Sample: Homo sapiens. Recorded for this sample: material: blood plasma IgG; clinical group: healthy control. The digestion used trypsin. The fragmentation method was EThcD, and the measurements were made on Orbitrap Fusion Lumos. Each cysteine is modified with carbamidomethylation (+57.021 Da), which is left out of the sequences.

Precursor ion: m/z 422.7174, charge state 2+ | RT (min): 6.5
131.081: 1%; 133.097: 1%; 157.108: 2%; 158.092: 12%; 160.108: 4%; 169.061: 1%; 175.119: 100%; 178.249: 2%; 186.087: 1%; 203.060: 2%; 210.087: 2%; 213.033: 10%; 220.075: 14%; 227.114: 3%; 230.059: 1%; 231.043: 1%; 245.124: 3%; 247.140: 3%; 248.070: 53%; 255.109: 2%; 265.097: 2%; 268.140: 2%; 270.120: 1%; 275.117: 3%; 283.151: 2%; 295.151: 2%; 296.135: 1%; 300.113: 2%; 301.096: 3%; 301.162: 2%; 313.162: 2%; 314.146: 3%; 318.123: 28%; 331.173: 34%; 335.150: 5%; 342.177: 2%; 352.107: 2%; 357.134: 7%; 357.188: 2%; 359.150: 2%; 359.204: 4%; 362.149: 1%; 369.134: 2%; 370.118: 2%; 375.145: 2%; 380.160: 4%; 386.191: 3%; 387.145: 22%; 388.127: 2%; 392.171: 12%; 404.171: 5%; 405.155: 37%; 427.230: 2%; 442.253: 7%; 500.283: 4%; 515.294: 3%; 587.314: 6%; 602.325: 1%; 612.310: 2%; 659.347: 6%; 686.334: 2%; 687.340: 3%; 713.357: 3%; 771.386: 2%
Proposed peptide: GQGSGVPSR
Conf.: high
Modifications: none
Elemental formula: C33H57N13O13
Error: +0.4 ppm
Matched intensity: 35%
Cleavages seen: 7 of 8
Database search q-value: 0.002
Measured neutral mass: 843.420 Da
What each peak is:
y1: 175.119
y3: 359.204
y5: 515.294
y6: 602.325
y7: 659.347
z4: 442.253
z8: 771.386
b2: 186.087
c8: 687.340
y1-H2O: 157.108
y2-NH3: 245.124
y3-NH3: 342.177
z2+H: 247.140
z5+H: 500.283
z6+H: 587.314
b2-NH3: 169.061
c8-H: 686.334
a2: 158.092